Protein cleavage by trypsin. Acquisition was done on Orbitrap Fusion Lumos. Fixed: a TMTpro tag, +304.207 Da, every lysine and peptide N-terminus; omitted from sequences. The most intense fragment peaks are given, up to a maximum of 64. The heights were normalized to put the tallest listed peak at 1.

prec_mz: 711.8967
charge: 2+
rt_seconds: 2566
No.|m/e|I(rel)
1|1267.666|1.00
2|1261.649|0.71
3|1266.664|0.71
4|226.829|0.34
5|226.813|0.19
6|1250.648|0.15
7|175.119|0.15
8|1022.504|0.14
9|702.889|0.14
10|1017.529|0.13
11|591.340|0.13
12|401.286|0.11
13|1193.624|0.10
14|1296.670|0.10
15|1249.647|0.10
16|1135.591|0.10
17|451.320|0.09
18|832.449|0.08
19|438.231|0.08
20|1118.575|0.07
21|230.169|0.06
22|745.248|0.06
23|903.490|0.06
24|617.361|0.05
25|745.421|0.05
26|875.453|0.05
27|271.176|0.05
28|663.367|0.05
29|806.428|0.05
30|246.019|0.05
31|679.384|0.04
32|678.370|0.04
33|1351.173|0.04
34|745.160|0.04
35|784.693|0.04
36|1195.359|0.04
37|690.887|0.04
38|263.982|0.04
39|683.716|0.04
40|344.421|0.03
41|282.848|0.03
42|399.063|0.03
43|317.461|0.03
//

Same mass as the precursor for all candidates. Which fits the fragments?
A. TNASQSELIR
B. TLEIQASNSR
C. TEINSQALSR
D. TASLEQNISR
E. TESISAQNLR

A, which is TNASQSELIR. Tally of matched b and y ions: 12 for A, 2 for B, 2 for C, 2 for D and 3 for E.

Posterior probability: 99%
Explained peaks:
175.119 → y1
401.286 → y3
617.361 → y5
745.421 → y6
832.449 → y7
903.490 → y8
1017.529 → y9
591.340 → b3
678.370 → b4
806.428 → b5
1022.504 → b7
1135.591 → b8
271.176 → y2-NH3
875.453 → b6-H2O
702.889 → prec-H2O^2